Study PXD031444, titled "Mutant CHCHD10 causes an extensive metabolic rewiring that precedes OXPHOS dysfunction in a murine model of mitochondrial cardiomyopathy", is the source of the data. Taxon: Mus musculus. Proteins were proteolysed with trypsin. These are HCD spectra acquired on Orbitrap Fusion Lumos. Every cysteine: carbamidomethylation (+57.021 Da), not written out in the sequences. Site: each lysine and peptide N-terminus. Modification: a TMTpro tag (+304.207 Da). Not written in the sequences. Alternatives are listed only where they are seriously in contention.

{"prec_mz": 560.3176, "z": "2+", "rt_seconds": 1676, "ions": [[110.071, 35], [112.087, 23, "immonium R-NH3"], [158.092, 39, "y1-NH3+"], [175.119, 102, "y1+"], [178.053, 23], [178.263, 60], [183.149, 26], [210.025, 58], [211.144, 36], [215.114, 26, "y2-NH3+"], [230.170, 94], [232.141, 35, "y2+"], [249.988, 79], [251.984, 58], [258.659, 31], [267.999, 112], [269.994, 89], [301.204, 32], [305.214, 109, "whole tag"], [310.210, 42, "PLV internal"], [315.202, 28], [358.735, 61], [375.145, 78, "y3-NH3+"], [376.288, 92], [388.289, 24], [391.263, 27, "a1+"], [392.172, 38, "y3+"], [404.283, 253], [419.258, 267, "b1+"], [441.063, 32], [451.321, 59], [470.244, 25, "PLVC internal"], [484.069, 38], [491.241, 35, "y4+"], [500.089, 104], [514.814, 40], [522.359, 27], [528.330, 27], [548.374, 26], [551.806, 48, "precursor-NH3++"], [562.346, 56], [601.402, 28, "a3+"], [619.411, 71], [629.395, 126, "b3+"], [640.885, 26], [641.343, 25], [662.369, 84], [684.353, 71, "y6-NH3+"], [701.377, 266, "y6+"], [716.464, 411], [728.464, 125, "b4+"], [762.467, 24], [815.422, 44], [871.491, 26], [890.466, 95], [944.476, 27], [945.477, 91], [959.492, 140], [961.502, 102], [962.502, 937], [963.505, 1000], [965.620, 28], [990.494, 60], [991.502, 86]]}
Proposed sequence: NPLVCGR (prob. 0.99)
Formula: C41[13C]7H83N13[15N]2O13S
Theoretical neutral mass: 1118.6191 Da
Intensity explained: 24%
Backbone bonds with an ion: 5 of 6
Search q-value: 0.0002
Protein match: Fibulin-2 (Fbln2, P37889)
Neutral mass: 1118.621 Da